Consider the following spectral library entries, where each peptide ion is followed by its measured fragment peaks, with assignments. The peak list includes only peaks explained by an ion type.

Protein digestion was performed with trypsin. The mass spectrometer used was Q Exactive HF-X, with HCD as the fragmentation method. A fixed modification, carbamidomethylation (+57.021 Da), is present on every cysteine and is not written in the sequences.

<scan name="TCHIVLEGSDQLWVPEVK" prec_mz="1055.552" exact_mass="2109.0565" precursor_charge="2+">
<peaks>
  <pt mz="110.0730" height="9" ion="immonium H"/>
  <pt mz="129.1040" height="3" ion="y_1-H2O"/>
  <pt mz="147.1149" height="3" ion="y_1"/>
  <pt mz="159.0935" height="4" ion="immonium W"/>
  <pt mz="223.1584" height="5" ion="internal HI-CO"/>
  <pt mz="227.1054" height="8" ion="internal PE"/>
  <pt mz="228.1731" height="2" ion="y_2-H2O"/>
  <pt mz="246.1843" height="17" ion="y_2"/>
  <pt mz="251.1535" height="8" ion="internal HI"/>
  <pt mz="262.0893" height="2" ion="b_2"/>
  <pt mz="326.1753" height="10" ion="internal VPE"/>
  <pt mz="350.2228" height="3" ion="internal HIV"/>
  <pt mz="375.2262" height="2" ion="y_3"/>
  <pt mz="381.1383" height="2" ion="b_3-H2O"/>
  <pt mz="399.1495" height="45" ion="b_3"/>
  <pt mz="454.2701" height="2" ion="y_4-H2O"/>
  <pt mz="472.2826" height="100" ion="y_4"/>
  <pt mz="484.2397" height="8" ion="a_4"/>
  <pt mz="512.2349" height="34" ion="b_4"/>
  <pt mz="571.3528" height="16" ion="y_5"/>
  <pt mz="583.3091" height="4" ion="a_5"/>
  <pt mz="611.3047" height="28" ion="b_5"/>
  <pt mz="696.3950" height="2" ion="a_6"/>
  <pt mz="706.3749" height="2" ion="b_6-H2O"/>
  <pt mz="724.3910" height="13" ion="b_6"/>
  <pt mz="757.4357" height="7" ion="y_6"/>
  <pt mz="770.3757" height="2" ion="b_13++"/>
  <pt mz="853.4348" height="12" ion="b_7"/>
  <pt mz="870.5199" height="2" ion="y_7"/>
  <pt mz="910.4579" height="3" ion="b_8"/>
  <pt mz="925.0094" height="5" ion="y_16++"/>
  <pt mz="998.5732" height="4" ion="y_8"/>
  <pt mz="1046.5411" height="2" ion="prec-H2O++"/>
  <pt mz="1112.5186" height="3" ion="b_10"/>
  <pt mz="1200.6353" height="2" ion="y_10"/>
  <pt mz="1240.5844" height="4" ion="b_11"/>
  <pt mz="1257.6649" height="13" ion="y_11"/>
  <pt mz="1353.6641" height="8" ion="b_12"/>
  <pt mz="1386.7101" height="8" ion="y_12"/>
  <pt mz="1499.7947" height="11" ion="y_13"/>
  <pt mz="1539.7463" height="7" ion="b_13"/>
  <pt mz="1598.8658" height="11" ion="y_14"/>
  <pt mz="1638.8149" height="13" ion="b_14"/>
  <pt mz="1711.9452" height="3" ion="y_15"/>
</peaks>
</scan>
Chance of being right: 0.99

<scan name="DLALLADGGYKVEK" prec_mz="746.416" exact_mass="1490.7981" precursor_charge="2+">
<peaks>
  <pt mz="129.1042" height="7" ion="y_1-H2O"/>
  <pt mz="147.1146" height="8" ion="y_1"/>
  <pt mz="157.1357" height="3" ion="internal LA-CO"/>
  <pt mz="185.1311" height="8" ion="internal LA"/>
  <pt mz="199.1838" height="4" ion="internal LL-CO"/>
  <pt mz="201.1259" height="21" ion="a_2"/>
  <pt mz="227.1775" height="5" ion="internal LL"/>
  <pt mz="229.1210" height="45" ion="b_2"/>
  <pt mz="258.1481" height="5" ion="y_2-H2O"/>
  <pt mz="276.1580" height="5" ion="y_2"/>
  <pt mz="298.2174" height="5" ion="internal LAL"/>
  <pt mz="300.1592" height="100" ion="b_3"/>
  <pt mz="375.2274" height="5" ion="y_3"/>
  <pt mz="385.2493" height="4" ion="a_4"/>
  <pt mz="413.2449" height="45" ion="b_4"/>
  <pt mz="498.3369" height="3" ion="a_5"/>
  <pt mz="503.3279" height="4" ion="y_4"/>
  <pt mz="526.3324" height="11" ion="b_5"/>
  <pt mz="596.8394" height="11" ion="y_11++"/>
  <pt mz="632.3593" height="12" ion="y_12++"/>
  <pt mz="780.4354" height="20" ion="y_7"/>
  <pt mz="895.4637" height="26" ion="y_8"/>
  <pt mz="966.5008" height="56" ion="y_9"/>
  <pt mz="1079.5878" height="42" ion="y_10"/>
  <pt mz="1192.6677" height="12" ion="y_11"/>
  <pt mz="1216.6827" height="4" ion="b_12"/>
  <pt mz="1263.7123" height="6" ion="y_12"/>
</peaks>
</scan>
Chance of being right: 0.99

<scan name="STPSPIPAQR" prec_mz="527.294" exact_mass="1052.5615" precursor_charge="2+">
<peaks>
  <pt mz="157.0992" height="31" ion="internal PS-CO"/>
  <pt mz="161.0943" height="15" ion="a_2"/>
  <pt mz="167.0834" height="4" ion="internal PS-H2O"/>
  <pt mz="175.1210" height="7" ion="y_1"/>
  <pt mz="183.1517" height="24" ion="internal PI-CO"/>
  <pt mz="185.0945" height="51" ion="internal PS"/>
  <pt mz="189.0895" height="19" ion="b_2"/>
  <pt mz="211.1470" height="23" ion="internal PI"/>
  <pt mz="264.1372" height="5" ion="internal PSP-H2O"/>
  <pt mz="268.1334" height="4" ion="b_3-H2O"/>
  <pt mz="282.1498" height="3" ion="internal PSP"/>
  <pt mz="298.1806" height="2" ion="internal SPI"/>
  <pt mz="341.2103" height="48" ion="y_6++"/>
  <pt mz="355.1661" height="3" ion="b_4-H2O"/>
  <pt mz="373.1790" height="2" ion="b_4"/>
  <pt mz="384.7267" height="11" ion="y_7++"/>
  <pt mz="395.2331" height="9" ion="internal PSPI"/>
  <pt mz="424.2478" height="4" ion="y_8-H2O++"/>
  <pt mz="433.2540" height="45" ion="y_8++"/>
  <pt mz="454.2440" height="3" ion="y_4-NH3"/>
  <pt mz="471.2736" height="90" ion="y_4"/>
  <pt mz="518.2918" height="6" ion="prec-H2O++"/>
  <pt mz="584.3590" height="5" ion="y_5"/>
  <pt mz="681.4130" height="100" ion="y_6"/>
  <pt mz="768.4456" height="27" ion="y_7"/>
  <pt mz="865.4999" height="40" ion="y_8"/>
</peaks>
</scan>
Chance of being right: 0.99

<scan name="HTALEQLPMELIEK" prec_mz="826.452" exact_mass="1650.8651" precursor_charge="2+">
<peaks>
  <pt mz="102.0568" height="16" ion="immonium E"/>
  <pt mz="110.0731" height="75" ion="immonium H"/>
  <pt mz="129.1042" height="40" ion="y_1-H2O"/>
  <pt mz="130.0883" height="12" ion="y_1-NH3"/>
  <pt mz="147.1149" height="30" ion="y_1"/>
  <pt mz="239.1170" height="82" ion="b_2"/>
  <pt mz="258.1476" height="28" ion="y_2-H2O"/>
  <pt mz="276.1587" height="27" ion="y_2"/>
  <pt mz="310.1522" height="14" ion="b_3"/>
  <pt mz="358.1472" height="26" ion="internal PME"/>
  <pt mz="389.2433" height="17" ion="y_3"/>
  <pt mz="423.2409" height="20" ion="b_4"/>
  <pt mz="471.2335" height="16" ion="internal LPME"/>
  <pt mz="502.3306" height="14" ion="y_4"/>
  <pt mz="552.2842" height="18" ion="b_5"/>
  <pt mz="575.7905" height="11" ion="b_10++"/>
  <pt mz="680.3507" height="19" ion="b_6"/>
  <pt mz="745.3954" height="12" ion="y_6-NH3"/>
  <pt mz="762.4209" height="100" ion="y_6"/>
  <pt mz="775.4183" height="16" ion="b_7-H2O"/>
  <pt mz="793.4297" height="48" ion="b_7"/>
  <pt mz="817.4442" height="89" ion="prec-H2O++"/>
  <pt mz="859.4707" height="57" ion="y_7"/>
  <pt mz="972.5595" height="15" ion="y_8"/>
  <pt mz="1100.6074" height="13" ion="y_9"/>
  <pt mz="1150.5723" height="23" ion="b_10"/>
  <pt mz="1229.6610" height="21" ion="y_10"/>
  <pt mz="1263.6589" height="18" ion="b_11"/>
  <pt mz="1342.7532" height="13" ion="y_11"/>
  <pt mz="1413.7825" height="29" ion="y_12"/>
</peaks>
</scan>
Chance of being right: 0.99

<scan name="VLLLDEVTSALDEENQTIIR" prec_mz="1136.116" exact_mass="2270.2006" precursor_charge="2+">
<peaks>
  <pt mz="175.1215" height="31" ion="y_1"/>
  <pt mz="185.1672" height="37" ion="a_2"/>
  <pt mz="213.1625" height="90" ion="b_2"/>
  <pt mz="288.2065" height="36" ion="y_2"/>
  <pt mz="326.2479" height="70" ion="b_3"/>
  <pt mz="342.2070" height="23" ion="internal LLD"/>
  <pt mz="344.1495" height="14" ion="internal DEV"/>
  <pt mz="358.1647" height="14" ion="internal LDE"/>
  <pt mz="401.2920" height="16" ion="y_3"/>
  <pt mz="439.3322" height="12" ion="b_4"/>
  <pt mz="457.2356" height="25" ion="internal LDEV"/>
  <pt mz="502.3416" height="22" ion="y_4"/>
  <pt mz="554.3609" height="16" ion="b_5"/>
  <pt mz="683.4072" height="36" ion="b_6"/>
  <pt mz="744.4468" height="29" ion="y_6"/>
  <pt mz="782.4791" height="24" ion="b_7"/>
  <pt mz="873.4980" height="17" ion="y_7"/>
  <pt mz="1002.5294" height="32" ion="y_8"/>
  <pt mz="1023.5832" height="12" ion="b_10-H2O"/>
  <pt mz="1117.5620" height="80" ion="y_9"/>
  <pt mz="1230.6483" height="82" ion="y_10"/>
  <pt mz="1301.6858" height="53" ion="y_11"/>
  <pt mz="1388.7211" height="62" ion="y_12"/>
  <pt mz="1489.7701" height="100" ion="y_13"/>
  <pt mz="1588.8354" height="27" ion="y_14"/>
  <pt mz="1717.8751" height="12" ion="y_15"/>
</peaks>
</scan>
Chance of being right: 0.90